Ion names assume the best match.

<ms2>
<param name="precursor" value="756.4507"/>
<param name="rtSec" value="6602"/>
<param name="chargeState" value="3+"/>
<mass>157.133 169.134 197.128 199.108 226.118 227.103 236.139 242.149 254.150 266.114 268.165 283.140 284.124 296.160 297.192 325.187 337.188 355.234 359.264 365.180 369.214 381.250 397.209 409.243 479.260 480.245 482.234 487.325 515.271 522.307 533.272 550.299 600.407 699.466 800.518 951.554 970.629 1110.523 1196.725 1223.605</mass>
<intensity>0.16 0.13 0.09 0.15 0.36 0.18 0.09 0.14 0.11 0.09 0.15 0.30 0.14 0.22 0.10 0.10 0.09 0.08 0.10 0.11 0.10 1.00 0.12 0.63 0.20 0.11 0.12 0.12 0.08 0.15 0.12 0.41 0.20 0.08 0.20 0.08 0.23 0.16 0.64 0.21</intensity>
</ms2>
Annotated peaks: y3 359.264, y4 487.325, y5 600.407, y6 699.466, y7 800.518, y9 970.629, y11 1196.725, b3 296.160, b4 409.243, a2 197.128, a3 268.165, a4 381.250, int GPV 254.150, int PEG-18 266.114, int PQG 283.140, int PEG 284.124, int GPVA 325.187, int LQL 355.234, int VAPE 397.209, int PQGPV 479.260, int PQGPVA 550.299
Assignment: (-17.03)-QLAILPQGPVAPEGLTVLQLVK 90%
Modified residues: cyclisation to pyroglutamate on the N-terminus | Chemical formula: C106H179N25O29 | Theoretical neutral mass: 2266.3301 Da | Mass error: +0.1 ppm | Matched intensity: 66% | Bond coverage: 9 of 21 | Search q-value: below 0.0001 | Neutral mass: 2266.330 Da | Order not fixed by the main ion series: Q1-A3, L5-A11, P12-E13, G14-L15, L20-K22

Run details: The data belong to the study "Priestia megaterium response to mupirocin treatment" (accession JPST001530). Sample origin: Priestia megaterium NBRC 15308 = ATCC 14581. Protein cleavage by trypsin. Instrument used: Q Exactive.